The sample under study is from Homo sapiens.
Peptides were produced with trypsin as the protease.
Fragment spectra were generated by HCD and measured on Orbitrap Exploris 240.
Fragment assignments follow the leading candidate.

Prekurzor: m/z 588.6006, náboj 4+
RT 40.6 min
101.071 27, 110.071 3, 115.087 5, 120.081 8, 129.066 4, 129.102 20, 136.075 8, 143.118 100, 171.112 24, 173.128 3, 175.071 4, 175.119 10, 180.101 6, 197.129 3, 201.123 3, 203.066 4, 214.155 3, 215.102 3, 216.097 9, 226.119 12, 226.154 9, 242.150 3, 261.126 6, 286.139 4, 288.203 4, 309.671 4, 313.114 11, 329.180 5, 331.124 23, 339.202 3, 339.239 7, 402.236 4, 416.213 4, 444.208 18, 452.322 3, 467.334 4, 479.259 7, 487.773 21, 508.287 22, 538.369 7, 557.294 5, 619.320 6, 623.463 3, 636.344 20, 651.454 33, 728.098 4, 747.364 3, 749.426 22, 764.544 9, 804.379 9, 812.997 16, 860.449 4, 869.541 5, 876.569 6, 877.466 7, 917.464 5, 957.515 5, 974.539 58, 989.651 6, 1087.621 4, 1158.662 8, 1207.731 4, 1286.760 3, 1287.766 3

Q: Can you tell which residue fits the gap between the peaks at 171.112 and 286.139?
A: Here the gap is 115.027, a match for aspartate (D) with its residue mass of 115.027.

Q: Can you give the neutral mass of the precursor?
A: 2350.373 Da. Working: subtract the proton mass 1.00728 from the m/z, then multiply by 4.

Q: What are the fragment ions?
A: y1+ +R 175.119, y2+ +L 288.203, y4+ +GY 508.287, y5+ +Q 636.344, y6+ +L 749.426, y8+ +PQ 974.539, y8++ 487.773, y9+ +I 1087.621, y10+ +A 1158.662, y11+ +K 1286.760, y14++ +PKI 812.997, y15++ +L 869.541, b2+ +AV 171.112, b3+ +D 286.139, y5-NH3+ 619.320, y8-NH3+ 957.515, y8-NH3++ 479.259, a2+ 143.118, internal-DS-CO 175.071, internal-DS 203.066, internal-QI-CO 214.155, internal-VD 215.102, internal-SQ 216.097, internal-PQ 226.119, internal-PK 226.154, internal-QI 242.150, internal-DSQ-H2O 313.114, internal-SQI 329.180, internal-DSQ 331.124, internal-IPQ 339.202, internal-LPK 339.239, internal-DSQI 444.208, internal-ILPK 452.322, internal-PKIK 467.334, internal-PKIKA 538.369, internal-PKIKAI 651.454, imm Q 101.071, imm Y 136.075, y11+ iso1 1287.766

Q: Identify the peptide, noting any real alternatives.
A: AVDSQILPKIKAIPQLQGYLR (confident)

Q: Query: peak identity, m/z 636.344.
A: mz=636.344; ion=y5+; description=the last 5 residues (QGYLR), charge 1+

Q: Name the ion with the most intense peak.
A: The annotation at m/z 143.118 is a2+, which stands for the first 2 residues (AV), charge 1+, minus CO.

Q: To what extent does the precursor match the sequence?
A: Calculated m/z: 588.6007; error: -0.2 ppm.

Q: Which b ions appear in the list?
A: b2 and b3.